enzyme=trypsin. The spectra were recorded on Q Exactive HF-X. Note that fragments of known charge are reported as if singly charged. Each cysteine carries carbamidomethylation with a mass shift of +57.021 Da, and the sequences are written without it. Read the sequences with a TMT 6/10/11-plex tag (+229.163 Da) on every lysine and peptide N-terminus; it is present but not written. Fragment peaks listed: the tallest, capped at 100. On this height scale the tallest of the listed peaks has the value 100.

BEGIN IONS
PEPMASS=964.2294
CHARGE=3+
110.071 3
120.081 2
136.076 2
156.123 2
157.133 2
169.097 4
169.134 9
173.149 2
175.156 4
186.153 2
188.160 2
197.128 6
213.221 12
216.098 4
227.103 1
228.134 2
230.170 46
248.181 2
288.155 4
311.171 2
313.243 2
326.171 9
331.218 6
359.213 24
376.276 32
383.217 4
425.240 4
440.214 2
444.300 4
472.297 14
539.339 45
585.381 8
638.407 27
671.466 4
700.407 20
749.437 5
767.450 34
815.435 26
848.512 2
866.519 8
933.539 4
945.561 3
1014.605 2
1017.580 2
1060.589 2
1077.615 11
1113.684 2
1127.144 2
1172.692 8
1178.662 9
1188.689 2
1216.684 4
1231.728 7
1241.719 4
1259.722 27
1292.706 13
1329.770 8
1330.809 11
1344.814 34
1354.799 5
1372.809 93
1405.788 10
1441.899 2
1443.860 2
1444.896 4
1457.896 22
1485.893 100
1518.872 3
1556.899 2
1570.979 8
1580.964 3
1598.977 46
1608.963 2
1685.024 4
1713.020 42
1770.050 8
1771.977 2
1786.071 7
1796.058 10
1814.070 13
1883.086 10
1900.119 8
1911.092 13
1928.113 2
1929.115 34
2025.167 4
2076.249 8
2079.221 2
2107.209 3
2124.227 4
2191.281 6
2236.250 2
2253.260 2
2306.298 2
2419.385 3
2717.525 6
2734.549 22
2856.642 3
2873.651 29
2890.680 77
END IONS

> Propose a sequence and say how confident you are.
EIIDDKSLIINTNPVEVYK (confidence 0.99)

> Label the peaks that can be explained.
136.076: Imm-Y, 169.134: internal PV-CO, 197.128: internal PV, 216.098: internal NT, 228.134: internal IN, 230.170: whole tag, 311.171: internal NPV, 326.171: internal PVE, 331.218: a1, 359.213: b1, 376.276: y1, 425.240: internal PVEV, 440.214: internal NPVE, 444.300: a2, 472.297: b2, 539.339: y2, 585.381: b3, 638.407: y3, 671.466: internal KSLI, 700.407: b4, 749.437: y4-H2O, 767.450: y4, 815.435: b5, 848.512: y5-H2O, 866.519: y5, 945.561: y6-H2O, 1060.589: y7-NH3, 1077.615: y7, 1127.144: b16 2+, 1172.692: b6, 1178.662: y8, 1231.728: a7, 1241.719: b7-H2O, 1259.722: b7, 1292.706: y9, 1344.814: a8, 1354.799: b8-H2O, 1372.809: b8, 1405.788: y10, 1457.896: a9, 1485.893: b9, 1518.872: y11, 1570.979: a10, 1580.964: b10-H2O, 1598.977: b10, 1685.024: a11, 1713.020: b11, 1786.071: a12, 1796.058: b12-H2O, 1814.070: b12, 1900.119: a13, 1911.092: b13-NH3, 1928.113: b13, 2025.167: b14, 2076.249: y14, 2107.209: b15-NH3, 2124.227: b15, 2191.281: y15, 2236.250: b16-NH3, 2253.260: b16, 2306.298: y16, 2419.385: y17, 2890.680: parent

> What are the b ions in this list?
b1, b2, b3, b4, b5, b6, b7, b8, b9, b10, b11, b12, b13, b14, b15 and b16.

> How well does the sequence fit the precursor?
Taking 964.2297 as the calculated m/z, the error equals -0.3 ppm.

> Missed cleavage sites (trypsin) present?
1 altogether: after K6.